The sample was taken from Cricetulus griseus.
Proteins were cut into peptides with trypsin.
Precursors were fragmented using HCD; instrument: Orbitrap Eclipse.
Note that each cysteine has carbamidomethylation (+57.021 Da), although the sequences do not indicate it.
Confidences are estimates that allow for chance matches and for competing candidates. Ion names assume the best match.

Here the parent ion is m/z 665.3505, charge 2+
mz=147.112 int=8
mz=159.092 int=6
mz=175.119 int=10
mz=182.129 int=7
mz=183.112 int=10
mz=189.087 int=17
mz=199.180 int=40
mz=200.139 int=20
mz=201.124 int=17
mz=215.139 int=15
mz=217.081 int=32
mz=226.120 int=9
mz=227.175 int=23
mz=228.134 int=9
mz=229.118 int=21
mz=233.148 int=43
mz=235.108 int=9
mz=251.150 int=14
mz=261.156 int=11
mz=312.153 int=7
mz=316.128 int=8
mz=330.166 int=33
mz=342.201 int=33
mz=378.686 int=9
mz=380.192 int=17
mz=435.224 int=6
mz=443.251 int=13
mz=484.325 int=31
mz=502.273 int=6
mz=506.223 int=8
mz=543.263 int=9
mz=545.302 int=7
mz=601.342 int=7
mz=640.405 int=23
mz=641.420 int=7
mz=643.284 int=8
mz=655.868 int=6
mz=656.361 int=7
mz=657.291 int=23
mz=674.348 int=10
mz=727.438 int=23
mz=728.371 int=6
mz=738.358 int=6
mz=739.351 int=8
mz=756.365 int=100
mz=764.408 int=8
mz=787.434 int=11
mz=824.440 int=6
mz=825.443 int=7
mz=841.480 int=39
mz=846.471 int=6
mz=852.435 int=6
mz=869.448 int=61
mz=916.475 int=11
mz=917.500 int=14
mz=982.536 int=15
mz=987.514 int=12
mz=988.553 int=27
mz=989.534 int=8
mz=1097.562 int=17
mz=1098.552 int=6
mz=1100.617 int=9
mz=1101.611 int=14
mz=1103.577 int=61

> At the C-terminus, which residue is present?
Leucine or isoleucine, i.e. L/I.

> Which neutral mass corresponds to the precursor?
First m/z − 1.00728, then × 2: 1328.686 Da.

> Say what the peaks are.
215.139 = y(2)-18; 233.148 = y(2); 251.150 = b(2); 330.166 = y(3)-18; 342.201 = LLD internal; 378.686 = b(6)^2+; 380.192 = b(3); 435.224 = b(7)^2+; 443.251 = y(4)-18; 506.223 = EYNV internal; 657.291 = b(5); 728.371 = a(6); 738.358 = b(6)-18; 756.365 = b(6); 852.435 = b(7)-17; 869.448 = b(7); 982.536 = b(8); 1097.562 = b(9)

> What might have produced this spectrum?
IHEYNVLLDTL (confidence 0.99)

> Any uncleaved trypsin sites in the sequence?
No missed cleavages.

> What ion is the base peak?
m/z 756.365, ion b(6), the first 6 residues (IHEYNV), charge 1+.

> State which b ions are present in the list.
b2, b3, b5, b6, b7, b8 and b9.

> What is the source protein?
Alpha-2-macroglobulin receptor-associated protein (Lrpap1, A0A8C2MNG9), residues 186 to 196; the same sequence is also encoded elsewhere (other genes: 1).